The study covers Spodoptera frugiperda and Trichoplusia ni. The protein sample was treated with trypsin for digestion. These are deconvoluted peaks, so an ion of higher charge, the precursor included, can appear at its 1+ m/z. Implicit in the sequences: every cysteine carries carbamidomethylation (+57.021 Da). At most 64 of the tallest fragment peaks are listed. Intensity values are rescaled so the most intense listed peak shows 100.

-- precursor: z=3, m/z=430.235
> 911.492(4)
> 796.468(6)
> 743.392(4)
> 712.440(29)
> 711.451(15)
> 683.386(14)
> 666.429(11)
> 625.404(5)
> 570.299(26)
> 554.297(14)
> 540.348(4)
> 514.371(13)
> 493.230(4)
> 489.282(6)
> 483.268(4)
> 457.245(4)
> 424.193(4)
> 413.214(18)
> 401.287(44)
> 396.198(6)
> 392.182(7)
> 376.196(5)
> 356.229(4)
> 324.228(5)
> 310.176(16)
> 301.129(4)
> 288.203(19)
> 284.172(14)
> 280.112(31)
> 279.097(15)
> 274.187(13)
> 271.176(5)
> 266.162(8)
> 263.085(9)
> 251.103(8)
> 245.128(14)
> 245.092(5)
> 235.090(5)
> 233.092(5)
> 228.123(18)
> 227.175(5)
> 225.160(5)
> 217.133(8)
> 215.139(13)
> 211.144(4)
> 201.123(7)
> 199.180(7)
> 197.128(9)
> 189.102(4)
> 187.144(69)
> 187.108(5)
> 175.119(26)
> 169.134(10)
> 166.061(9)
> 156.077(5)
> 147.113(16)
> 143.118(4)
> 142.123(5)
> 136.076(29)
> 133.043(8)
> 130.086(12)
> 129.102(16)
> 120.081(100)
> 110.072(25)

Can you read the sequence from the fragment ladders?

The precursor at m/z 430.235 with charge 3+ has a neutral mass of 1287.683 Da.

Stepping through the y ions from the C-terminus, beginning from water plus a proton (19.018):
y1 147.113: +128.095 = K
y2 284.172: +137.059 = H
y4 483.268: +199.096 = a gap (could be A + Q, in either order)
y5 570.299: +87.031 = S
y6 683.386: +113.087 = L/I
y7 796.468: +113.082 = L/I
y8 911.492: +115.024 = D
The whole peptide (MH+) lies 377.20 above the last y ion, matching a gap (residues unknown)

b ions, from the N-terminus, starting at a proton (1.007):
b2 215.139: +214.132 = a gap (could be L/I + T, in either order)
b4 493.230: +278.091 = a gap (could be D + Y, or F + M, or M + M(+15.99), in either order)

Between the cleavages of b 215.139 and y 911.492, by the precursor mass: 163.07 = Y

What the steps support is [214.132]YDLLS[199.096]HK; they leave the rest open. L = Leu or Ile.

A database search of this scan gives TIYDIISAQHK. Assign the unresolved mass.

214.132 = TI (calculated 214.132)
199.096 = AQ (calculated 199.096)
Total: 1287.682 Da calculated, 1287.683 Da from the precursor.

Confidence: very high
Identified fragments: 147.113: y1, 284.172: y2, 483.268: y4, 570.299: y5, 683.386: y6, 796.468: y7, 911.492: y8, 215.139: b2, 493.230: b4, 129.102: y1-H2O, 130.086: y1-NH3, 266.162: y2-H2O, 197.128: b2-H2O, 187.144: a2, 392.182: internal IYD, 424.193: internal SAQH, 110.072: imm(H), 136.076: imm(Y)